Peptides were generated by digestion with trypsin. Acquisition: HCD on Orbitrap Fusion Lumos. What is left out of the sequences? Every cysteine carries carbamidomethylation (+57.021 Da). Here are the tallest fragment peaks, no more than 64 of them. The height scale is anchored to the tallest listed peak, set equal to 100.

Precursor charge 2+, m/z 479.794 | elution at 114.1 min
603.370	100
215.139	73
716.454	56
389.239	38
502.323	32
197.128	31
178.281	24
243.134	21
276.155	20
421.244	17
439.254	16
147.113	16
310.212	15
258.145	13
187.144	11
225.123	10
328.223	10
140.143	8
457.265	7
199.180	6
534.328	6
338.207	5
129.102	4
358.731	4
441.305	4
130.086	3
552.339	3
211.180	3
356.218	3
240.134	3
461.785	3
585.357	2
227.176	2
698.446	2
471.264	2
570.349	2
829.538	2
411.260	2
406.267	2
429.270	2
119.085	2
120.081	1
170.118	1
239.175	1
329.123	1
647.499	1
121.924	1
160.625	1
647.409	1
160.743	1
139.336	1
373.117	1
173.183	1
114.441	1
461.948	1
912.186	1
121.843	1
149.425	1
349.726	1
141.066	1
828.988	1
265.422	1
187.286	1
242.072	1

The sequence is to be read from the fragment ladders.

The neutral mass of the precursor (m/z 479.794, 2+) is 957.573 Da.

y series | from C-terminus | start H2O + H+ (19.018):
y1 147.113: +128.095 = K
y2 276.155: +129.042 = E
y3 389.239: +113.084 = L/I
y4 502.323: +113.084 = L/I
y5 603.370: +101.047 = T
y6 716.454: +113.084 = L/I
y7 829.538: +113.084 = L/I
From the last y ion to the intact peptide (MH+): 129.04 = E

The b-ion series, read from the N-terminus, with a start of 1.007 (one proton):
b2 243.134: +242.127 = maybe E + L/I, or K + N; order not shown
b3 356.218: +113.084 = L/I
b4 457.265: +101.047 = T
b5 570.349: +113.084 = L/I
Mass difference, last b ion to MH+ minus H2O: 370.22 = a gap, left open

Answer: the peptide is ELITILEK, with calculated mass 957.575 Da. Note that the steps do not separate L from I.

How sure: high, 99%
Annotated peaks: 147.113: y1 | 276.155: y2 | 389.239: y3 | 502.323: y4 | 603.370: y5 | 716.454: y6 | 358.731: y6++ | 829.538: y7 | 243.134: b2 | 356.218: b3 | 457.265: b4 | 570.349: b5 | 129.102: y1-H2O | 130.086: y1-NH3 | 258.145: y2-H2O | 585.357: y5-H2O | 698.446: y6-H2O | 349.726: y6-H2O++ | 406.267: y7-H2O++ | 225.123: b2-H2O | 338.207: b3-H2O | 439.254: b4-H2O | 552.339: b5-H2O | 215.139: a2 | 328.223: a3 | 429.270: a4 | 199.180: int LI-CO | 227.176: int LI | 441.305: int LITI